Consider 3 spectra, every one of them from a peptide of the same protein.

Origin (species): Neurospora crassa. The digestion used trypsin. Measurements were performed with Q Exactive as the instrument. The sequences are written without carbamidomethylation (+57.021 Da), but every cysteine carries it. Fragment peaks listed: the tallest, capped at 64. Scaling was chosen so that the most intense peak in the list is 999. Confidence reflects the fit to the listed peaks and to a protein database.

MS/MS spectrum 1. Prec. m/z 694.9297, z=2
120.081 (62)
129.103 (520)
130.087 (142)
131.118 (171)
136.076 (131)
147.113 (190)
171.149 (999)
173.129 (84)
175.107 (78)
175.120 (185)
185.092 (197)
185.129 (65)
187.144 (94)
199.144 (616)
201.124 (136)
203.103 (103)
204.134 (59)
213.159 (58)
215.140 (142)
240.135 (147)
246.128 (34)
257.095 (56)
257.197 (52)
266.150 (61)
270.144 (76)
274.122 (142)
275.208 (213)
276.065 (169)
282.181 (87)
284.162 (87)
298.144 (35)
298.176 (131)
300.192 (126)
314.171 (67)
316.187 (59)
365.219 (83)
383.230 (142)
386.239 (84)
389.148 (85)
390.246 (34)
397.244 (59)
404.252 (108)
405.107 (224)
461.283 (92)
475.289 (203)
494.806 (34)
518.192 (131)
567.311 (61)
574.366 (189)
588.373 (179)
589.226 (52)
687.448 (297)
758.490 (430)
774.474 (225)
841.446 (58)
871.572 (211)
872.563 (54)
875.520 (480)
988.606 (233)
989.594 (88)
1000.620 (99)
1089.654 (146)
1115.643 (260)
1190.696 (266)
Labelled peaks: {"y1": 147.113, "y2": 275.208, "y3": 404.252, "y4": 475.289, "y5": 588.373, "y6": 687.448, "y7": 774.474, "y8": 875.520, "y9": 988.606, "y9^2": 494.806, "y10": 1089.654, "y11": 1190.696, "b2": 199.144, "b3": 300.192, "y1-H2O": 129.103, "y1-NH3": 130.087, "y2-H2O": 257.197, "y3-H2O": 386.239, "b3-H2O": 282.181, "b4-H2O": 383.230, "a2": 171.149, "int(VT-CO)": 173.129, "int(TT-CO)": 175.107, "int(TT-H2O)": 185.092, "int(LA)": 185.129, "int(TL-CO)": 187.144, "int(VT)": 201.124, "int(TT)": 203.103, "int(VL)": 213.159, "int(TL)": 215.140, "int(TTL-H2O)": 298.176, "int(LAE)": 314.171, "int(TTL)": 316.187}
Peptide candidates:
* VVTTLTSVLAEKK (very likely, 90%)

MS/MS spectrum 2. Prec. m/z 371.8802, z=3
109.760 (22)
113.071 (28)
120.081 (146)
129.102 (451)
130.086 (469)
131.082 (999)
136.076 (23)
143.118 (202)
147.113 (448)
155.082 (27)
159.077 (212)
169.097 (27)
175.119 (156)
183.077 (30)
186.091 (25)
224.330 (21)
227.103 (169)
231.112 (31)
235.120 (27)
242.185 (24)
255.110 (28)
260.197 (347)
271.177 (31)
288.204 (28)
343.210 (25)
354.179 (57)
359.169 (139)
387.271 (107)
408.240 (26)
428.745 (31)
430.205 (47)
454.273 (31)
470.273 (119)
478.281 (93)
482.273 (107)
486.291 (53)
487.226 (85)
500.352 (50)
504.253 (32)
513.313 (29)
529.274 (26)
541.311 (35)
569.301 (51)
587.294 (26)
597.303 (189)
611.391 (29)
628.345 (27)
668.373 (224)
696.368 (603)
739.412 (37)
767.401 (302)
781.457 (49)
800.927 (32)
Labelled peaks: {"y1": 147.113, "y2": 260.197, "y4": 486.291, "y7^2": 428.745, "y8^2": 478.281, "b2": 159.077, "b5": 529.274, "b6": 628.345, "y1-H2O": 129.102, "y1-NH3": 130.086, "y2-H2O": 242.185, "a2": 131.082, "int(PE)": 227.103, "int(VDRV)": 470.273, "int(RVPE)": 482.273}
Peptide candidates:
* SAVDRVPEIK (near certain, 99%)

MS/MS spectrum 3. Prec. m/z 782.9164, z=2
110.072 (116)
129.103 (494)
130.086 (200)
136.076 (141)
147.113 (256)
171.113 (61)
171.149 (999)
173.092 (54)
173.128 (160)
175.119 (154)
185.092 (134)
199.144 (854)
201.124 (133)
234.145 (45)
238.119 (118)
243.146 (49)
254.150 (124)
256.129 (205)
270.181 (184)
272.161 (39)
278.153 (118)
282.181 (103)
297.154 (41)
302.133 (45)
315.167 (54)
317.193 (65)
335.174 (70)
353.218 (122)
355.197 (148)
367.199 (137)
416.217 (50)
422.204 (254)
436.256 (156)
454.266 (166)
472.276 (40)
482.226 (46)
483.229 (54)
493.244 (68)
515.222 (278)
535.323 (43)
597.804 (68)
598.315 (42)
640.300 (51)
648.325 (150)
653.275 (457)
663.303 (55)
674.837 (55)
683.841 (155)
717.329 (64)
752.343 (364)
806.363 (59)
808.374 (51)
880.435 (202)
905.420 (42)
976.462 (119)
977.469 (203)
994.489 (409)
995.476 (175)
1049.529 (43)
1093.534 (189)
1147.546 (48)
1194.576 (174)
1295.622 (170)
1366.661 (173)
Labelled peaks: {"y1": 147.113, "y2": 278.153, "y3": 335.174, "y4": 422.204, "y5": 493.244, "y6": 653.275, "y7": 752.343, "y8": 880.435, "y9": 994.489, "y10": 1093.534, "y11^2": 597.804, "y12^2": 648.325, "y13^2": 683.841, "b2": 199.144, "b3": 270.181, "b5": 472.276, "y1-H2O": 129.103, "y1-NH3": 130.086, "y9-H2O": 976.462, "y13-H2O^2": 674.837, "b4-H2O": 353.218, "b5-H2O": 454.266, "a2": 171.149, "int(VA)": 171.113, "int(AT)": 173.092, "int(TV-CO)": 173.128, "int(TV)": 201.124, "int(NK)": 243.146, "int(VAT-H2O)": 254.150, "int(VAT)": 272.161, "int(TVN-H2O)": 297.154, "int(TVN)": 315.167}
Peptide candidates:
* VVATTVNKVCASGMK (near certain, 99%)

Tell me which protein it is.
acetyl-CoA C-acetyltransferase (NCU02571, Q7SHP4).

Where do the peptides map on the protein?
SAVDRVPEIK (40-49), VVATTVNKVCASGMK (84-98), VVTTLTSVLAEKK (363-375).

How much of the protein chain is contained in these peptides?
They account for 38 of the protein's 399 residues (10%).